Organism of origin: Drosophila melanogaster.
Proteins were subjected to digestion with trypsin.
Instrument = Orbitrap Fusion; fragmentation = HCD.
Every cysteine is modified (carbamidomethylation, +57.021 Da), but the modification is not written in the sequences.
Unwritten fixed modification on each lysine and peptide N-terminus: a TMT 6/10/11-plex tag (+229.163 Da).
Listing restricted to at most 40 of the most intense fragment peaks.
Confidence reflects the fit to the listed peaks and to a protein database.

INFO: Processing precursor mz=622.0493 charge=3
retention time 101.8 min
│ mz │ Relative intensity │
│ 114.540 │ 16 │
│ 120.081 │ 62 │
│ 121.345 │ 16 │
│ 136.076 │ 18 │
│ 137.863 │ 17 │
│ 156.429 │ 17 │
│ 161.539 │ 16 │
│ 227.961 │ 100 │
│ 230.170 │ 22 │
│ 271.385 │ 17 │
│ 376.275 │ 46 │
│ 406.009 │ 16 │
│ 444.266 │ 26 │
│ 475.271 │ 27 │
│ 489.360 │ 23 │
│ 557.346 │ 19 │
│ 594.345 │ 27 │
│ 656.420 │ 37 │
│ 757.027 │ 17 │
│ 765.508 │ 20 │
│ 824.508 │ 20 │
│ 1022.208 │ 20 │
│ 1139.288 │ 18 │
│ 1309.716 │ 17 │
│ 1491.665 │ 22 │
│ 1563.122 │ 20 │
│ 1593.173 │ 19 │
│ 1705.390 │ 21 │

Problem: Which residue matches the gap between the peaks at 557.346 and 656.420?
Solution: The interval measures 99.074 and matches valine (V), residue mass 99.068.

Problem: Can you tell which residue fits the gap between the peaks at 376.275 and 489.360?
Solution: Peak-to-peak difference 113.085; matches leucine or isoleucine (L/I), residue mass 113.084.

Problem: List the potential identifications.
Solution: VDLVPAFQYLLK - secure

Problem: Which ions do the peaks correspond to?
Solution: {"y1": 376.275, "y2": 489.360, "y4": 765.508, "b2": 444.266, "b3": 557.346, "b4": 656.420, "b6": 824.508, "imm F": 120.081, "imm Y": 136.076, "whole tag": 230.170}

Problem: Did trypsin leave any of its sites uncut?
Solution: No, none.

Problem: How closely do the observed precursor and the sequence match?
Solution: With a calculated m/z of 622.0498, the error comes to -0.8 ppm.

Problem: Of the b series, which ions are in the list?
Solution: b2, b3, b4 and b6.